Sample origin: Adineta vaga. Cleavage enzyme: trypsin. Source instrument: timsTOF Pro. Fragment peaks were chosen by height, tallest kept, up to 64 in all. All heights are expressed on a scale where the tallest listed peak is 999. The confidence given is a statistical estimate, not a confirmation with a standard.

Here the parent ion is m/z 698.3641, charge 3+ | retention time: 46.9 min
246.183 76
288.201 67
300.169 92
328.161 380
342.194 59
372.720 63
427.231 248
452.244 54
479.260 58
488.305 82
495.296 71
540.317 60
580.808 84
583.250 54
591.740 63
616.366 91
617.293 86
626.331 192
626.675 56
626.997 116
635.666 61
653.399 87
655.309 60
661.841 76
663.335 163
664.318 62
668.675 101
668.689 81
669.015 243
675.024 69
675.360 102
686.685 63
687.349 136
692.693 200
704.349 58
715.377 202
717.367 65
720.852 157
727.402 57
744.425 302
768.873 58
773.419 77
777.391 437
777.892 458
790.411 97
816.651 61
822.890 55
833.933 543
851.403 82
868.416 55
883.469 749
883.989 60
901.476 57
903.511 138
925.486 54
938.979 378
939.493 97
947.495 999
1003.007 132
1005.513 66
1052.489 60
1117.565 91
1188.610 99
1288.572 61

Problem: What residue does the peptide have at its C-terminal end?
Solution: Residue: lysine (K).

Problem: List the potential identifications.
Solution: AQQVLLDHANC[+57.0215]VQQEIVK 99%

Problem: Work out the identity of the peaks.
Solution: 246.183 y2+, 488.305 y4+, 616.366 y5+, 744.425 y6+, 372.720 y6++, 1117.565 y9+, 1188.610 y10+, 663.335 y11++, 720.852 y12++, 777.391 y13++, 833.933 y14++, 883.469 y15++, 947.495 y16++, 328.161 b3+, 427.231 b4+, 540.317 b5+, 653.399 b6+, 727.402 y6-NH3+, 768.873 y13-NH3++, 938.979 y16-NH3++, 1003.007 y17-NH3++, 617.293 b11-NH3++, 300.169 a3+, 692.693 precursor-NH3+++, 479.260 internal-LLDH, 777.892 y13++ isotope

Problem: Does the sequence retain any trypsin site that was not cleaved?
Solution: It has none.